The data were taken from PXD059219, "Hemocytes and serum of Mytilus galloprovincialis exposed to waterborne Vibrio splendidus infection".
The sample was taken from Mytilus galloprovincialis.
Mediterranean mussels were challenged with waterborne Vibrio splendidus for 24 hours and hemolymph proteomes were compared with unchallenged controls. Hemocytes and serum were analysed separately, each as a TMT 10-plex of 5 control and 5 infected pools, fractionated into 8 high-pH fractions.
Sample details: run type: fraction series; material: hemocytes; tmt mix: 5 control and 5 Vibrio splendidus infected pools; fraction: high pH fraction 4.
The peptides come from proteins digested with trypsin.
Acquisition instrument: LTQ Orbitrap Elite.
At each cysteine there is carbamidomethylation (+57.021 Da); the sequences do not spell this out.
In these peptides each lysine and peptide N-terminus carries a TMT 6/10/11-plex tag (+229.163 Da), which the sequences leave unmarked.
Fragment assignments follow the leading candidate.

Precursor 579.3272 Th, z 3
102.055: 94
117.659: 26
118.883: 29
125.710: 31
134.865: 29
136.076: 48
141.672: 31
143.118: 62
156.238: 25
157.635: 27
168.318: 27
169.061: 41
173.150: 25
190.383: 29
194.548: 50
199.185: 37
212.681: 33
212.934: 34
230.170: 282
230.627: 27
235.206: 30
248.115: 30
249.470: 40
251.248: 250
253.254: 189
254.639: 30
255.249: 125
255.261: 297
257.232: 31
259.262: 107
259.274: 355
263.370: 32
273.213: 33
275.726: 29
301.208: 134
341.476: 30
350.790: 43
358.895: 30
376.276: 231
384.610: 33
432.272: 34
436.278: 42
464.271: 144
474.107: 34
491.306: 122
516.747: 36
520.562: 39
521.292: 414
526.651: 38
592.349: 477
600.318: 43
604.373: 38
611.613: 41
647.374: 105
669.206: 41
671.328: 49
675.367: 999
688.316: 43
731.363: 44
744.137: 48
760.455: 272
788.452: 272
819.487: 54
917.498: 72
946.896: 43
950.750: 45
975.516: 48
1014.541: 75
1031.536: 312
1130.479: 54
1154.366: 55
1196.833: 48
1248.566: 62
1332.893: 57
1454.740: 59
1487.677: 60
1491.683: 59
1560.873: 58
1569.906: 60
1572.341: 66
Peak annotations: 376.276: y1 +K, 491.306: y2 +D, 592.349: y3 +T, 301.208: b1 +A, 464.271: b2 +Y, 521.292: b3 +G, 675.367: b5 +PG, 788.452: b6 +L, 917.498: b7 +E, 1031.536: b9 +GG, 273.213: a1, 436.278: a2, 647.374: a5, 760.455: a6, 102.055: imm. E, 136.076: imm. Y, 230.170: tag ion
Putative IDs: {"AYGPGLEGGITDK": "99%"}
Modified residues: only the fixed ones | Precursor error: +2.3 ppm | Matched intensity: 52% | Bonds covered: 10 of 12 | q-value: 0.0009 | Source protein: Calponin-homology (CH) domain-containing protein (MGAL_10B092334B, A0A8B6CEG0) | Taxon: Mytilus galloprovincialis | Order not shown by the fragments: P4-G5